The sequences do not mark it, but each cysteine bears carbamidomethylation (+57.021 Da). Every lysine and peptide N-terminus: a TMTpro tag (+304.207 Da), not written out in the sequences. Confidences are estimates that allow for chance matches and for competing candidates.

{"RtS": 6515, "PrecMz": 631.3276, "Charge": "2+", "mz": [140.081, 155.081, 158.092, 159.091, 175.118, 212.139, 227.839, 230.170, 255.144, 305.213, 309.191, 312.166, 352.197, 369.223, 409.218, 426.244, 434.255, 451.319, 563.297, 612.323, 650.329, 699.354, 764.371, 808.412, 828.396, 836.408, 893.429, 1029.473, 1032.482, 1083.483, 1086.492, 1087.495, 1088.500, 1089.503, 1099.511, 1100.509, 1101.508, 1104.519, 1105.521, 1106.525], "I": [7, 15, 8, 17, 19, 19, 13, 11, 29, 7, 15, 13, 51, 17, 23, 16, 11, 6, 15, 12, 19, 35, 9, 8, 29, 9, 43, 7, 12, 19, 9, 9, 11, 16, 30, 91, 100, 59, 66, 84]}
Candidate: EESWGPPR
Estimated confidence: 99%
PTMs: only the fixed ones; Elemental formula: C50[13C]7H85N13[15N]2O17; Share of listed intensity explained: 37%; Bond coverage: 6 of 7; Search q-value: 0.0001; Precursor neutral mass: 1260.641 Da; Order taken from the database: none
Labelled peaks:
158.092 → y(1)-NH3
159.091 → imm(W)
175.118 → y(1)
255.144 → y(2)-NH3
305.213 → cleaved tag
352.197 → y(3)-NH3
369.223 → y(3)
409.218 → y(4)-NH3
426.244 → y(4)
434.255 → b(1)
563.297 → b(2)
612.323 → y(5)
650.329 → b(3)
699.354 → y(6)
808.412 → a(4)
828.396 → y(7)
836.408 → b(4)
893.429 → b(5)

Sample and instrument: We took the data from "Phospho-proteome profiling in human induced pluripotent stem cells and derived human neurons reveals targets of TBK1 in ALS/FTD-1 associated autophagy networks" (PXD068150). The sample material stems from Homo sapiens. Sample details: method: TMTpro 18-plex, Orbitrap HCD MS2. Proteolysis: trypsin. Precursors were fragmented using HCD.